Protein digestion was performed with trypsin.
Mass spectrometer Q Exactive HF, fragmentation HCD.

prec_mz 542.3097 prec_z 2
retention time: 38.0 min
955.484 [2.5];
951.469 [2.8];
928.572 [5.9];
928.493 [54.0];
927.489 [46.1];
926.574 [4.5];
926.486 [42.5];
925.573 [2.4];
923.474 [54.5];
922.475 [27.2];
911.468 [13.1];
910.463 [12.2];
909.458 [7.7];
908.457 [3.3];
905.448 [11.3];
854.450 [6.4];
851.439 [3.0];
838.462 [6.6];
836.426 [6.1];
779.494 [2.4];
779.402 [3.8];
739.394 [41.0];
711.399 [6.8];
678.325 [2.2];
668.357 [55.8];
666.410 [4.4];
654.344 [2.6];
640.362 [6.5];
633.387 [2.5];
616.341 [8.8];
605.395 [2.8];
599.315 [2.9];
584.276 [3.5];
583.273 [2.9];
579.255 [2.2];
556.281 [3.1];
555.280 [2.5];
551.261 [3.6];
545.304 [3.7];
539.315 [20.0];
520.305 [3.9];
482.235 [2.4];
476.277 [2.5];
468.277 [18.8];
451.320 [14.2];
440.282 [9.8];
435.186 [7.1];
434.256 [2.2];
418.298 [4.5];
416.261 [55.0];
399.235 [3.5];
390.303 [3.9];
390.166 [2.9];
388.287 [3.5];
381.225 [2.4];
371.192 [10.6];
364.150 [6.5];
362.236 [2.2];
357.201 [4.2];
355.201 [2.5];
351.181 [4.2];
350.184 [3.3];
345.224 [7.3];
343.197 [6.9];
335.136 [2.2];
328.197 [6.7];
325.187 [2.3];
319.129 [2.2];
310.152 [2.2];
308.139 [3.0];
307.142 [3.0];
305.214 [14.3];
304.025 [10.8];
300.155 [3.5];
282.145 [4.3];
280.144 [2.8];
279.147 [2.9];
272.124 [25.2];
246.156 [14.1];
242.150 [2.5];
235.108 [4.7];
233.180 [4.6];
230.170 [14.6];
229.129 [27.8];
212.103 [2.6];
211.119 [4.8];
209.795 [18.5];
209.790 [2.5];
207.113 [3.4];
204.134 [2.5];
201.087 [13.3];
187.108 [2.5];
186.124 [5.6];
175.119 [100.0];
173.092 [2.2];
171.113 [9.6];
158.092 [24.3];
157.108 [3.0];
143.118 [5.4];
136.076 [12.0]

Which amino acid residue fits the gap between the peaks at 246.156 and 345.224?
Observed 99.068, residue mass 99.068, matched to valine (V).

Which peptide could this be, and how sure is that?
[TMTpro]-YAEAVAR (prob. 99%)

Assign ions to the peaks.
136.076 (immonium Y), 143.118 (int. AV-CO), 157.108 (y1-H2O), 158.092 (y1-NH3), 171.113 (int. AV), 173.092 (int. AE-CO), 175.119 (y1), 201.087 (int. AE), 229.129 (y2-NH3), 242.150 (int. AVA), 246.156 (y2), 272.124 (int. AEA), 282.145 (int. EAV-H2O), 300.155 (int. EAV), 305.214 (whole tag), 328.197 (y3-NH3), 345.224 (y3), 371.192 (int. AEAV), 399.235 (y4-NH3), 416.261 (y4), 440.282 (a1), 468.277 (b1), 539.315 (b2), 545.304 (y5), 599.315 (y6-NH3), 616.341 (y6), 640.362 (a3), 668.357 (b3), 711.399 (a4), 739.394 (b4), 838.462 (b5)